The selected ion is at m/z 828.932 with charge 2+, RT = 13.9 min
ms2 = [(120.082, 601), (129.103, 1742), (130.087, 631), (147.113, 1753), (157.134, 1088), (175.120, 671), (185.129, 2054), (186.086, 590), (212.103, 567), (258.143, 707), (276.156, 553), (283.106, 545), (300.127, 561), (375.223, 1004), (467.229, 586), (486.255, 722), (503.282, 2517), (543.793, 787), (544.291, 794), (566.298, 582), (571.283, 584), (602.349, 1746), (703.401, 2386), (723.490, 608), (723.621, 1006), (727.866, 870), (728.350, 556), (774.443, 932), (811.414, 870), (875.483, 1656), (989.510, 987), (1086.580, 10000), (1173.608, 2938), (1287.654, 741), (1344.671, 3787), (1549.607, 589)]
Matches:
- LAQGNSPNTATVQVEK (prob. 99%)
Modifications: none | Explained intensity: 86% | Observed mass: 1655.849 Da | Order taken from the database: L1-A2, P7-N8
Peaks accounted for: [(1086.580, "y10"), (1344.671, "y13"), (1173.608, "y11"), (503.282, "y4"), (703.401, "y6"), (185.129, "b2"), (147.113, "y1"), (602.349, "y5"), (129.103, "y1-H2O"), (875.483, "y8"), (157.134, "a2"), (375.223, "y3"), (774.443, "y7"), (727.866, "y14-H2O(2+)"), (544.291, "y10(2+) M+1"), (543.793, "y10(2+)"), (1287.654, "y12"), (486.255, "y4-NH3"), (258.143, "y2-H2O"), (130.087, "y1-NH3"), (186.086, "internal QG"), (467.229, "b5-NH3"), (571.283, "b6"), (212.103, "internal PN"), (728.350, "y14-NH3(2+)"), (276.156, "y2")]

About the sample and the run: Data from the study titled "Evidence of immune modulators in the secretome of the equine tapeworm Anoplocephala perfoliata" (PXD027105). Conditions of this sample: organism: Anoplocephala perfoliata; material: excretory-secretory products (culture supernatant of adult worms); medium: supplemented DMEM; time: 5 h in vitro maintenance. The peptides come from proteins digested with trypsin. What were the spectra measured on? Q Exactive HF.